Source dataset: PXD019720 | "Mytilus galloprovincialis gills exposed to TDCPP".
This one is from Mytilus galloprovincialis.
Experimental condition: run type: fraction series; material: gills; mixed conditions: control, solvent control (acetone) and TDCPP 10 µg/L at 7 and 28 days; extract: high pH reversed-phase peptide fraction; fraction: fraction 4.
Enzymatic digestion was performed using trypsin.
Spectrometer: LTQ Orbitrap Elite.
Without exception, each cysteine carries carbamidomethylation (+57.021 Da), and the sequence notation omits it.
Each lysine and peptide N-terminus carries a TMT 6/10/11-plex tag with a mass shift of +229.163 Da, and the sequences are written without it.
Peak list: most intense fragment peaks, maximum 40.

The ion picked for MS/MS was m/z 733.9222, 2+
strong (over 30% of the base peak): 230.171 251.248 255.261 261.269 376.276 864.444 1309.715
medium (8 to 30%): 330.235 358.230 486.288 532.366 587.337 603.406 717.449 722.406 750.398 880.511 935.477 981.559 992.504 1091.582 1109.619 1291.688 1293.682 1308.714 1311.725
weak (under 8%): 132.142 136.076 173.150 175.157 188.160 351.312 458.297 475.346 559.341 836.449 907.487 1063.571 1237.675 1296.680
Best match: QQTYNAGVK, secure, 99%
PTMs: only the fixed ones
Elemental formula: C59[13C]8H109N15[15N]2O19
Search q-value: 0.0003
Measured neutral mass: 1465.830 Da
Order not shown by the fragments: none
Fragment ions: intact tag 230.171, y1 376.276, b5 864.444, b1 358.230, b7 992.504, b2 486.288, y3 532.366, a1 330.235, b3 587.337, y5 717.449, y7 981.559, b6 935.477, y4 603.406, b4 750.398, y8 1109.619, y6 880.511, a4 722.406, a3 559.341, imm Y 136.076, y2 475.346, a2 458.297, a6 907.487, a5 836.449